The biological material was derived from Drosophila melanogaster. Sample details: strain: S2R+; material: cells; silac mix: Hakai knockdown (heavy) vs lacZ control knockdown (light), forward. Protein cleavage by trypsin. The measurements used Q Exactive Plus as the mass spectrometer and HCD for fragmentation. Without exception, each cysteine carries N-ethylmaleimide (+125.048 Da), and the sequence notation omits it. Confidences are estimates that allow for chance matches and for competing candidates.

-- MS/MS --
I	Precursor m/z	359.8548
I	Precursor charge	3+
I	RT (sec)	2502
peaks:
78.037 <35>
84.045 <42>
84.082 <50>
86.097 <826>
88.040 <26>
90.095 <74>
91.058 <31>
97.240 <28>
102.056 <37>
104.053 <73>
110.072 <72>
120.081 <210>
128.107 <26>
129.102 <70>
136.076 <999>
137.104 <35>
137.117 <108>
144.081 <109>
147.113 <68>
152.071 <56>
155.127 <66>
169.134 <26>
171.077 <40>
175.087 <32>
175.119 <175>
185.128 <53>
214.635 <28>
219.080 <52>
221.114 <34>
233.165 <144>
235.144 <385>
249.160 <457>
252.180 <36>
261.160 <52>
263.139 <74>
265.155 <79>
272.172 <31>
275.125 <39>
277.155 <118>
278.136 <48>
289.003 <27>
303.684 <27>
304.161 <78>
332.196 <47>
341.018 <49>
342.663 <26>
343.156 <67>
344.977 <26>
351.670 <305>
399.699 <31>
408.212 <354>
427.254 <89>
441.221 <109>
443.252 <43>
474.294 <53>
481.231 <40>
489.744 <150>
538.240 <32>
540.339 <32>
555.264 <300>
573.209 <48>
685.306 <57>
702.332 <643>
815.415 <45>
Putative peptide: VYIFNHER
Reliability: very strong
Elemental formula: C50H72N14O13; Share of listed intensity explained: 78%; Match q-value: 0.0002; Taxon: Drosophila melanogaster; Stretches of unproven order: none
Annotation:
136.076,imm. Y
86.097,imm. L/I
702.332,y5
249.160,YI-28 internal
235.144,a2
408.212,y6(2+)
351.670,y5(2+)
555.264,y4
120.081,imm. F
175.119,y1
489.744,y7(2+)
233.165,IF-28 internal
277.155,YI internal
441.221,y3
304.161,y2
263.139,b2
110.072,imm. H
343.156,y5-17(2+)
685.306,y5-17
261.160,IF internal
278.136,y4(2+)
815.415,y6
84.045,imm. E-18
481.231,y7-17(2+)
102.056,imm. E
221.114,y3(2+)
538.240,y4-17
399.699,y6-17(2+)
342.663,y5-18(2+)